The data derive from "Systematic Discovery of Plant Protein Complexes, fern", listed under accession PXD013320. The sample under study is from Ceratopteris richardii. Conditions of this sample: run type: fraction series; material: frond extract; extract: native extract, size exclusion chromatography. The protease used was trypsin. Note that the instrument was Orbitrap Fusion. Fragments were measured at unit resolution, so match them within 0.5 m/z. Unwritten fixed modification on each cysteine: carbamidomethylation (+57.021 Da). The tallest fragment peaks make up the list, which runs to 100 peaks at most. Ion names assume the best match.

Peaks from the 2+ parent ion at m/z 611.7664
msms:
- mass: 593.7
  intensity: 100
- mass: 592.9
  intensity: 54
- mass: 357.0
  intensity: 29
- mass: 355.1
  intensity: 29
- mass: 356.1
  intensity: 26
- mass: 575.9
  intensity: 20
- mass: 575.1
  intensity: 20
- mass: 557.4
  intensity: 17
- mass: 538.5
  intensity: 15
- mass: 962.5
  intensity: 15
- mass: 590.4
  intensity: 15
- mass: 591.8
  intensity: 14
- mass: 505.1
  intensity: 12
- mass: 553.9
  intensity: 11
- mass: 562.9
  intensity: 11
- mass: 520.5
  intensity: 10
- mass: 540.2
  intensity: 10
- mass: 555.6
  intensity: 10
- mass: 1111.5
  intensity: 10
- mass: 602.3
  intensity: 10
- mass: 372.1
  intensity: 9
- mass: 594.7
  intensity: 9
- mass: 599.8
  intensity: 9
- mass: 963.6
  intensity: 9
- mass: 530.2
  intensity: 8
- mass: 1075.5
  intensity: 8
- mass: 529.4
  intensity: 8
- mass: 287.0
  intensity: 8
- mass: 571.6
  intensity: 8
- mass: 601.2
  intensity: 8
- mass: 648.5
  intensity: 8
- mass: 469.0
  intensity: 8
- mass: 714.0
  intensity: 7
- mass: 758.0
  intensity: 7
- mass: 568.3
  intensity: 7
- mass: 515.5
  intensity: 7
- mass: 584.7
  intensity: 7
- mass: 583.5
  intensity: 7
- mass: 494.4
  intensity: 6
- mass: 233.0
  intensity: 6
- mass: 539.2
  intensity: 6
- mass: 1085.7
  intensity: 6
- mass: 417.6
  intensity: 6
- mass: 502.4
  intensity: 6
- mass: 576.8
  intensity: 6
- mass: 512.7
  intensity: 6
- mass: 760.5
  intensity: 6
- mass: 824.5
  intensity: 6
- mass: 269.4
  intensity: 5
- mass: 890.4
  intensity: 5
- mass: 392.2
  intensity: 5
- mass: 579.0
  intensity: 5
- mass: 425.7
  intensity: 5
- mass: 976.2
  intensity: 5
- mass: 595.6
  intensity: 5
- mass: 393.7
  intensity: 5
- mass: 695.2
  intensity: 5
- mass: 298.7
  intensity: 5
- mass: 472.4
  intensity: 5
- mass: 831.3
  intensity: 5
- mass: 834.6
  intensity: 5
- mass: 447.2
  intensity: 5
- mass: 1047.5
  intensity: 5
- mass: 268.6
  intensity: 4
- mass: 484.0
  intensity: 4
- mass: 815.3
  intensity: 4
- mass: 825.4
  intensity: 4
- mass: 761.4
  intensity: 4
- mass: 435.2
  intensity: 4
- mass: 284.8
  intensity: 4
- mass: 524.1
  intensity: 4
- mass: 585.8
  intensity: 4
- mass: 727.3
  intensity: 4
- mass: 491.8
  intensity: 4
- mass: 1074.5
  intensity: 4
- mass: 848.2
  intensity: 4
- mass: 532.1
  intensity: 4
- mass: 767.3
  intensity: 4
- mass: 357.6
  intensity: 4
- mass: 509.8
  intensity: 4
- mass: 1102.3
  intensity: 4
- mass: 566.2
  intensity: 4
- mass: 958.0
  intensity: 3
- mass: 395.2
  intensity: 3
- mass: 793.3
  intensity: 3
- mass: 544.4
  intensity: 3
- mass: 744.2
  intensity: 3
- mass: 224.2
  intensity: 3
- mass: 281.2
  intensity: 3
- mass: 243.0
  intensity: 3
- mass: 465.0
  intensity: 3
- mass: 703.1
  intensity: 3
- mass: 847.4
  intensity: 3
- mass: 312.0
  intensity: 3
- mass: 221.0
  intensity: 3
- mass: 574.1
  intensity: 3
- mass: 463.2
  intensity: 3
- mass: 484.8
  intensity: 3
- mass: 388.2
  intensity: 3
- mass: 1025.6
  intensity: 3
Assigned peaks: {"y_5": 575.1, "y_7": 760.5, "y_9": 962.5, "b_4": 463.2, "b_5": 520.5, "b_8": 890.4, "b_10": 1075.5, "b_10^2+": 538.5, "y_10-17": 1074.5, "b_2-18": 243.0, "a_4": 435.2, "y_9 M+1": 963.6}
Suggested sequence: MEDSGKLENAE
Match confidence: very strong, 99%
Molecular formula: C48H79N13O22S
Theoretical neutral mass: 1221.5183 Da
Explained intensity: 12%
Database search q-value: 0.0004
Precursor neutral mass: 1221.518 Da
Order not fixed by the main ion series: M1-E2, D3-S4, L7-E8, N9-A10